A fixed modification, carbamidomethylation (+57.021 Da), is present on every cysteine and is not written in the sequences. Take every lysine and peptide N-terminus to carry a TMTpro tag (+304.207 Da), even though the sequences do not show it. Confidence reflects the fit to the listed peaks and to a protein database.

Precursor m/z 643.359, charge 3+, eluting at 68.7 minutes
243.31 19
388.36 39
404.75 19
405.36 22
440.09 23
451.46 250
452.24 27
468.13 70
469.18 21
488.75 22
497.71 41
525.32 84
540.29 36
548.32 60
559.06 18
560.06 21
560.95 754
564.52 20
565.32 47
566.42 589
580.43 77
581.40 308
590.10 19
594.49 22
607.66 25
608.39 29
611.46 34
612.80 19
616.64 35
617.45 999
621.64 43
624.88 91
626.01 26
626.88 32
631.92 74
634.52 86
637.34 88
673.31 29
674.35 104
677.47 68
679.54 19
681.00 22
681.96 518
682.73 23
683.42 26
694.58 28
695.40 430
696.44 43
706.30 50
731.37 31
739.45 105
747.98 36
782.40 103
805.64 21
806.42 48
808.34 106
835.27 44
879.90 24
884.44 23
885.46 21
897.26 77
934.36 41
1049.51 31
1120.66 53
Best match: YIPQQDALEDK (99%)
Theoretical neutral mass: 1927.0548 Da; Share of listed intensity explained: 73%; Order not fixed by the main ion series: Y1-I2, P3-Q4, Q5-D6
Explained peaks:
y1 451.46
y2 566.42
y3 695.40
y4 808.34
y9²⁺ 674.35
b2 581.40
b4 806.42
b6 1049.51
b6²⁺ 525.32
b7 1120.66
b7²⁺ 560.95
b8²⁺ 617.45
b9²⁺ 681.96
b10²⁺ 739.45
y2-H2O 548.32
y3-H2O 677.47
parent-H2O³⁺ 637.34
y3+i 696.44

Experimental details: Organism(s): Homo sapiens. The digestion used trypsin. Acquired on Orbitrap Fusion Lumos with CID. MS2 resolution: low (0.5 m/z tolerance).